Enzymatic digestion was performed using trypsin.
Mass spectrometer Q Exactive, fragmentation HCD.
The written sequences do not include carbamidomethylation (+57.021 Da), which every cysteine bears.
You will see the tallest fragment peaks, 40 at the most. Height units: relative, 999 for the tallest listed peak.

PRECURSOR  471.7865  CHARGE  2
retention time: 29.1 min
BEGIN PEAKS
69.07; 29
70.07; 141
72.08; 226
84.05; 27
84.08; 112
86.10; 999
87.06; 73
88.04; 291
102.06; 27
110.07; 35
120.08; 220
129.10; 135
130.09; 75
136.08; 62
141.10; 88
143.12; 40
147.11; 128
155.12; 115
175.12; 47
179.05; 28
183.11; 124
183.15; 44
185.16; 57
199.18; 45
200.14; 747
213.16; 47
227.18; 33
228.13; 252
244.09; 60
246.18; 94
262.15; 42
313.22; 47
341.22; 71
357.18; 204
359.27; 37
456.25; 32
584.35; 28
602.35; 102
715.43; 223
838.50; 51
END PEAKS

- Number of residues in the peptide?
  8 residues long.

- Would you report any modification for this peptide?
  None.

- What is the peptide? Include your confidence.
  NIINEIVK
Est. probability: 0.90

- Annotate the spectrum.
  72.08  immonium V
84.05  immonium E-H2O
84.08  immonium K-NH3
86.10  immonium L/I
87.06  a1
102.06  immonium E
129.10  y1-H2O
130.09  y1-NH3
147.11  y1
185.16  int. IV-CO
199.18  int. II-CO
200.14  a2
213.16  int. IV
227.18  int. II
228.13  b2
244.09  int. NE
246.18  y2
313.22  a3
341.22  b3
357.18  int. INE
359.27  y3
456.25  int. NEIV
602.35  y5
715.43  y6

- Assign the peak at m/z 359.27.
  m/z 359.27 is labelled y3, which refers to the last 3 residues (IVK), charge 1+.